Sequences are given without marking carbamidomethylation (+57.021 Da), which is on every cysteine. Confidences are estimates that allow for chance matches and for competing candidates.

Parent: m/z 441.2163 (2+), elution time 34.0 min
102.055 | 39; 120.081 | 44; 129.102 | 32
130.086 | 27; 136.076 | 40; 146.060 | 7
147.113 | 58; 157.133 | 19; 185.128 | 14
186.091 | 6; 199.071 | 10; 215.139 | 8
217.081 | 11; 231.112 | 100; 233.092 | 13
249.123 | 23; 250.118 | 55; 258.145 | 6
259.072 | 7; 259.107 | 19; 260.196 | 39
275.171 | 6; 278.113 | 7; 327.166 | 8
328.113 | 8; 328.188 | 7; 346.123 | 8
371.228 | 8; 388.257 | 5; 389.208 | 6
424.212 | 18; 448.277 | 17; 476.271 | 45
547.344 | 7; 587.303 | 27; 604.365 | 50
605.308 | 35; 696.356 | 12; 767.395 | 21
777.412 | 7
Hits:
- EFESEIK, 0.98
Formula: C39H60N8O15
Calculated mass: 880.4178 Da
Precursor error: +0.3 ppm
Matched intensity: 49%
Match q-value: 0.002
Neutral mass: 880.418 Da
Stretches of unproven order: E1-F2, S4-E5
Ion assignments:
y1: 147.113
y4: 476.271
Imm-F: 120.081
a1: 102.055
y2: 260.196
y5: 605.308
y1-H2O: 129.102
y5-H2O: 587.303
y1-NH3: 130.086
a2: 249.123
b2-H2O: 259.107
int(ES): 217.081
int(ES-H2O): 199.071
int(ESE): 346.123
y3-H2O: 371.228
int(ESE-H2O): 328.113

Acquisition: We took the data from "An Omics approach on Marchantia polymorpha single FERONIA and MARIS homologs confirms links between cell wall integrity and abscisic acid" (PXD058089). Organism(s): Marchantia polymorpha. Sample details: run type: fraction series; material: thallus with rhizoids; pooled conditions: Tak-1, Tak-2, Mpfer-1, Mpmri-1; extract: strong cation exchange fractionation; fraction: SCX fraction 5. Proteins were digested with trypsin. Instrument and fragmentation method: Q Exactive Plus, HCD.